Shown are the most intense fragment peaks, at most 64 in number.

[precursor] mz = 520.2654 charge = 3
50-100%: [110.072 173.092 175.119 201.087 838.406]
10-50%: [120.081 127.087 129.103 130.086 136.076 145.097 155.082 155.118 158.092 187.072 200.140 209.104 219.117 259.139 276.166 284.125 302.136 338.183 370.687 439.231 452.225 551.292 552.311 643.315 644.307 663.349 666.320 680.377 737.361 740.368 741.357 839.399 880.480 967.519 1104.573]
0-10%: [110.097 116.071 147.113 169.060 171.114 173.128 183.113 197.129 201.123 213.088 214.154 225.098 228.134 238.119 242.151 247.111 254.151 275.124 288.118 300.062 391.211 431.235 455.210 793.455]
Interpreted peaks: 175.119 = y1+, 276.166 = y2+, 439.231 = y3+, 552.311 = y4+, 680.377 = y5+, 793.455 = y6+, 880.480 = y7+, 967.519 = y8+, 1104.573 = y9+, 247.111 = b2+, 455.210 = b4+, 158.092 = y1-NH3+, 259.139 = y2-NH3+, 663.349 = y5-NH3+, 183.113 = b2-CH4SO+, 254.151 = b3-CH4SO+, 391.211 = b4-CH4SO+, 219.117 = a2+, 110.072 = H immonium, 136.076 = Y immonium
Candidate: M(+15.99)VAHHSSLQIYTR
Confidence: almost certain, 99%
Mods: oxidation on M1

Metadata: enzyme=trypsin. Analysis was carried out on Q Exactive.